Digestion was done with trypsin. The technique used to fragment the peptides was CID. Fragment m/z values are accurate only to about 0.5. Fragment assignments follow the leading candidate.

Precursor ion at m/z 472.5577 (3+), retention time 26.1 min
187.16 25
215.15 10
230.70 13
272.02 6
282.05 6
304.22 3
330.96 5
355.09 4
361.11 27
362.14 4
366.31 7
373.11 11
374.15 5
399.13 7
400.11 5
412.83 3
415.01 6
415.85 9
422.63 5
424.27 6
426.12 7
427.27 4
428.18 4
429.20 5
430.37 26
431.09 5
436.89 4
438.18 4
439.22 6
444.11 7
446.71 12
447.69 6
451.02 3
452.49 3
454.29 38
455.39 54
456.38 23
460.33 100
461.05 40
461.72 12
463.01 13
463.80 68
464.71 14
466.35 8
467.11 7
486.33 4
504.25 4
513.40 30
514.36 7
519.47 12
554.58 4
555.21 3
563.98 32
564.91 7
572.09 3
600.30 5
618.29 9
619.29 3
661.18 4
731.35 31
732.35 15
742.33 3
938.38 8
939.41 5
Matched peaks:
mz,ion
460.33,y4
463.80,y8++
563.98,y10++
513.40,y9++
361.11,y3
230.70,y4++
519.47,b9-H2O++
373.11,b3-H2O
938.38,b8-H2O
939.41,b8-H2O M+1
362.14,y3 M+1
304.22,y2
Likeliest peptide: EC[+57.0215]TVEHSIVGER (prob. 0.99)
PTMs: carbamidomethylation on C2; Intensity explained: 37%; Cleavages seen: 6 of 11; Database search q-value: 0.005; Observed mass: 1414.651 Da; Residues the ladder does not order: E1-C2, E5-I8, E11-R12